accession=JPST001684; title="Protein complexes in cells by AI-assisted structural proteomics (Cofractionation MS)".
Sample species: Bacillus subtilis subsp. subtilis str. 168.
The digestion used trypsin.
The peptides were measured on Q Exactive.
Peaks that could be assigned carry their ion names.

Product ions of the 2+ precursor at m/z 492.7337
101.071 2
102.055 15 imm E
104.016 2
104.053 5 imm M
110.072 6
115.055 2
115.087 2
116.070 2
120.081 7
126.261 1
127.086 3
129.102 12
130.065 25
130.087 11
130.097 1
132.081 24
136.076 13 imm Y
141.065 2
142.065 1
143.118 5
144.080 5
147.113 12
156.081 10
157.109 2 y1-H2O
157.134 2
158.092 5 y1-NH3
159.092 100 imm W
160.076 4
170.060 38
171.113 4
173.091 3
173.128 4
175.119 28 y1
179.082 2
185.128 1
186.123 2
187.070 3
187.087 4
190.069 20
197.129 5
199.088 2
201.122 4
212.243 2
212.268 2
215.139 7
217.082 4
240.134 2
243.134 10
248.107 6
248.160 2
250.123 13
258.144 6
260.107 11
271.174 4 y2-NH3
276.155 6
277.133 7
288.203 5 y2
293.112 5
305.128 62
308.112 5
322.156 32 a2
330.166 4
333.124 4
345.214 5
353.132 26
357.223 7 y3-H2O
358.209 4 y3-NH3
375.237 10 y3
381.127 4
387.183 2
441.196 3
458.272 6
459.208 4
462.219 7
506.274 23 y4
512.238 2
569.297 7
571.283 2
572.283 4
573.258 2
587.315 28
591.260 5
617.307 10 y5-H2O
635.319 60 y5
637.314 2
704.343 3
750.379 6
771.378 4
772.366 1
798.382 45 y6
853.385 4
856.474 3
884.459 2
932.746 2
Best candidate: WYEMSIR
Probability: 0.99
Competing matches: nothing close
PTMs: none | Molecular formula: C45H65N11O12S | Calculated mass: 983.4535 Da | Precursor mass error: -0.6 ppm | Matched intensity: 41% | From protein: Citrate synthase 2 (citZ, P39120) | Order taken from the database: none